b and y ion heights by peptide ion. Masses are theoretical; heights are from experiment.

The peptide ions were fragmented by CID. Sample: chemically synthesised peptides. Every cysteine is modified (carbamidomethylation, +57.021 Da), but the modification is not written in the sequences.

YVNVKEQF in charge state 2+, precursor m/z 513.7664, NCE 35
166.086 130 y1
263.139 320 b2
276.145 20 y4++
294.145 30 y2
367.198 20 b6++
377.182 120 b3
382.701 60 y6++
423.187 30 y3
431.227 330 b7++
432.235 120 y7++
476.250 120 b4
551.282 190 y4
650.351 120 y5
733.388 30 b6
764.394 999 y6
861.446 230 b7
863.462 40 y7

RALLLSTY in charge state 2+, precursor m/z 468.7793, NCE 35
182.081 500 y1
283.129 363 y2
284.202 45 b5++
370.161 636 y3
378.242 136 b7++
454.314 227 b4
483.245 136 y4
567.398 908 b5
654.430 454 b6
755.477 999 b7

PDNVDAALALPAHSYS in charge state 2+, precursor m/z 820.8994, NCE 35
327.130 40 b3
426.198 50 b4
493.204 50 y4
541.225 130 b5
550.790 20 y11++
564.241 10 y5
612.262 90 b6
643.330 100 b13++
661.294 729 y6
683.299 110 b7
686.846 60 b14++
768.378 999 b15++
774.378 310 y7
796.384 90 b8
845.415 220 y8
867.421 180 b9
958.499 210 y9
980.505 280 b10
1029.536 120 y10
1100.573 110 y11
1148.595 20 b12
1215.600 110 y12
1285.654 20 b13
1314.669 20 y13
1428.712 10 y14

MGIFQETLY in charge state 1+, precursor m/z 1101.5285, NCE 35
577.280 87 b5
653.314 37 y5
706.323 175 b6
800.383 37 y6
807.371 312 b7
920.455 999 b8

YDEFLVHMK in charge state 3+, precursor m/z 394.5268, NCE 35
147.113 70 y1
208.110 50 y3++
257.644 70 y4++
278.153 90 y2
279.098 290 b2
314.186 120 y5++
387.720 140 y6++
408.140 30 b3
415.212 220 y3
452.714 400 b7++
509.755 999 y8++
514.281 250 y4
518.234 20 b8++
555.209 70 b4
627.365 110 y5
668.293 60 b5
774.433 90 y6

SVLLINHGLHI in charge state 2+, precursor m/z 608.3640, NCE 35
300.192 666 b3
458.772 999 y8++
515.314 999 y9++
542.817 999 b10++
690.368 666 y6
803.452 999 y7
916.536 333 y8
947.567 666 b9

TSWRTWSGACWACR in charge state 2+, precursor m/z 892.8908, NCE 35
335.150 50 y2
375.166 20 b3
406.187 100 y3
453.217 20 b7++
481.728 10 b8++
531.267 220 b4
577.237 10 y9++
592.266 170 y4
597.261 70 b10++
627.761 30 y10++
632.315 120 b5
690.301 40 b11++
705.811 70 y11++
725.820 20 b12++
752.297 250 y5
798.851 320 y12++
805.835 50 b13++
818.394 230 b6
823.334 140 y6
842.367 210 y13++
880.355 589 y7
905.426 100 b7
962.448 90 b8
967.387 819 y8
1033.485 250 b9
1153.467 689 y9
1193.516 250 b10
1254.514 999 y10
1379.595 170 b11
1450.632 290 b12
1610.663 220 b13

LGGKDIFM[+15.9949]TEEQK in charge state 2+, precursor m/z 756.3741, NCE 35
275.171 130 y2
356.229 140 b4
391.173 10 y6++
404.214 110 y3
439.726 20 b8++
464.708 20 y7++
471.256 380 b5
521.250 10 y8++
533.257 160 y4
554.771 30 b10++
578.763 10 y9++
584.340 649 b6
619.292 70 b11++
634.304 470 y5
642.811 170 y10++
671.321 509 y11++
683.321 70 b12++
699.832 539 y12++
731.409 420 b7
781.340 390 y6
878.444 210 b8
928.408 999 y7
979.492 130 b9
1041.492 480 y8
1108.534 260 b10
1156.519 809 y9
1237.577 410 b11
1284.614 20 y10
1341.635 10 y11
1365.635 180 b12

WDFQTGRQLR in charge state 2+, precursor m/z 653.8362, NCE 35
302.114 20 b2
416.262 10 y3
429.749 10 y7++
503.283 999 y8++
560.797 20 y9++
1132.553 40 b9